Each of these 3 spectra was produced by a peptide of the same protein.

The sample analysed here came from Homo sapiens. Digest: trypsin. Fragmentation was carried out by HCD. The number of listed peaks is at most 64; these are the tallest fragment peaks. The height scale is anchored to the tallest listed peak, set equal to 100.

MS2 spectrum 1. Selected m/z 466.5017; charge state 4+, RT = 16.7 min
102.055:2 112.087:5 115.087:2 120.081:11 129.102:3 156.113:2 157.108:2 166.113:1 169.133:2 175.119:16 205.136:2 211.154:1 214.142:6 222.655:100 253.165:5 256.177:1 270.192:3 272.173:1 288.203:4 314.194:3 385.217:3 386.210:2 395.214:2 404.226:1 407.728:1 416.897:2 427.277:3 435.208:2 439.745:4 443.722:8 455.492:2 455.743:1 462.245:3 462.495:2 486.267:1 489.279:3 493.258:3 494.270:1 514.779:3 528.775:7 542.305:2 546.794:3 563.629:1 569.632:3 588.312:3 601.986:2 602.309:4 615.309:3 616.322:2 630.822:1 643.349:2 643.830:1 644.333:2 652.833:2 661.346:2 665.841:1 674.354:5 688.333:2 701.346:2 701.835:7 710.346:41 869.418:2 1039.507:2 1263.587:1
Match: RVETERDVAFTDLRR
Certainty: almost certain, 99%
Fragment matches: imm E = 102.055 | imm R-NH3 = 112.087 | b2-NH3²⁺ = 120.081 | y1-H2O = 157.108 | y2²⁺ = 166.113 | y1 = 175.119 | y3-NH3²⁺ = 214.142 | y3²⁺ = 222.655 | b2 = 256.177 | LR internal = 270.192 | y2-NH3 = 314.194 | b3 = 385.217 | b6²⁺ = 386.210 | y6²⁺ = 404.226 | y10³⁺ = 416.897 | y3-NH3 = 427.277 | b7-NH3²⁺ = 435.208 | y7²⁺ = 439.745 | b7²⁺ = 443.722 | p-NH3⁴⁺ = 462.245 | p-NH3⁴⁺ isotope = 462.495 | b4 = 486.267 | y8²⁺ = 489.279 | b8²⁺ = 493.258 | b9²⁺ = 528.775 | y4-NH3 = 542.305 | y9²⁺ = 546.794 | b14³⁺ = 563.629 | y14³⁺ = 569.632 | b10²⁺ = 602.309 | b5 = 615.309 | y5-NH3 = 643.349 | b11-H2O²⁺ = 643.830 | b11-H2O²⁺ isotope = 644.333 | b11²⁺ = 652.833 | b12-H2O²⁺ = 701.346 | b12-NH3²⁺ = 701.835 | b12²⁺ = 710.346 | b7-NH3 = 869.418 | b9-NH3 = 1039.507

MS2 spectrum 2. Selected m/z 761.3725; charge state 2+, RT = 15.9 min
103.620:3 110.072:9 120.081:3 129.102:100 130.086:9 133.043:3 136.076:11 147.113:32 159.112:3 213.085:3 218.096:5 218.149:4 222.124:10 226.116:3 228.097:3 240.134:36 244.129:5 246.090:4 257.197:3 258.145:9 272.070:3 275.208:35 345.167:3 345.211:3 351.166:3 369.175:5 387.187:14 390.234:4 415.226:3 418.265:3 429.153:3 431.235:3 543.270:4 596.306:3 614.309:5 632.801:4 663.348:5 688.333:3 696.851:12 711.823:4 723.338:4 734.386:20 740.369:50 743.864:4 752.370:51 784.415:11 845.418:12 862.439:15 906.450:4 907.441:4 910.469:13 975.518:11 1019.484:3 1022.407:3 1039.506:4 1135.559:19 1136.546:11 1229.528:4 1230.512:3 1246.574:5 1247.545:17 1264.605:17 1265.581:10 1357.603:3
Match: EKEC(+57.02)LQAC(+57.02)LDKK
Certainty: almost certain, 99%
Fragment matches: y1-H2O = 129.102 | y1-NH3 = 130.086 | imm C(cam) = 133.043 | y1 = 147.113 | b2-H2O = 240.134 | DK internal = 244.129 | y2-H2O = 257.197 | b2 = 258.145 | y2 = 275.208 | b3-H2O = 369.175 | b3 = 387.187 | y3 = 390.234 | y10²⁺ = 632.801 | y5 = 663.348 | y11²⁺ = 696.851 | y6 = 734.386 | p-H2O²⁺ = 752.370 | y7-NH3 = 845.418 | y7 = 862.439 | y8 = 975.518 | y9 = 1135.559 | b10-H2O = 1229.528 | b10-NH3 = 1230.512 | b10 = 1247.545 | y10 = 1264.605

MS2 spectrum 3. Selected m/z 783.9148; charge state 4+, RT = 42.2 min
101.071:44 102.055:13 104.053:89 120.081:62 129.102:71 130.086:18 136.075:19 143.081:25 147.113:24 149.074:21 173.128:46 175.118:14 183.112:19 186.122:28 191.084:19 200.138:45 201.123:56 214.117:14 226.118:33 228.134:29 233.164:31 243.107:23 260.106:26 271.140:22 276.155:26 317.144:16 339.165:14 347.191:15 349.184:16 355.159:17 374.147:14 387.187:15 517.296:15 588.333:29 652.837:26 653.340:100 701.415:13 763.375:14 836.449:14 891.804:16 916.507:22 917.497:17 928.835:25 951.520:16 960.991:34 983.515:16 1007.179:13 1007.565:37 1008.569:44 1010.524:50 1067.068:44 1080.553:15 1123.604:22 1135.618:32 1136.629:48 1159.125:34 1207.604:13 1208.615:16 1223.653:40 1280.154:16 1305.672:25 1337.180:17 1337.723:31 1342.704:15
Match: ISMQNLEALLVANRDKEYQSQIALQEK
Certainty: almost certain, 99%
Fragment matches: imm Q = 101.071 | imm E = 102.055 | imm M = 104.053 | y1-H2O = 129.102 | y1-NH3 = 130.086 | imm Y = 136.075 | y1 = 147.113 | a2 = 173.128 | b2-H2O = 183.112 | b2 = 201.123 | y2 = 276.155 | MQN internal = 374.147 | y3-NH3 = 387.187 | y4 = 517.296 | y5 = 588.333 | y6 = 701.415 | y23³⁺ = 891.804 | y8 = 916.507 | y16²⁺ = 960.991 | y26³⁺ = 1007.179 | y17²⁺ = 1010.524 | y18²⁺ = 1067.068 | y19²⁺ = 1123.604 | y20²⁺ = 1159.125 | b21-H2O²⁺ = 1207.604 | y21²⁺ = 1223.653

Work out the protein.
Testis-specific gene 10 protein (TSGA10, Q9BZW7).

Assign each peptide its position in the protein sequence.
RVETERDVAFTDLRR (100-114), EKECLQACLDKK (269-280), ISMQNLEALLVANRDKEYQSQIALQEK (562-588).

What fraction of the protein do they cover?
The sequence coverage is 54 of 698 residues, equal to 8%.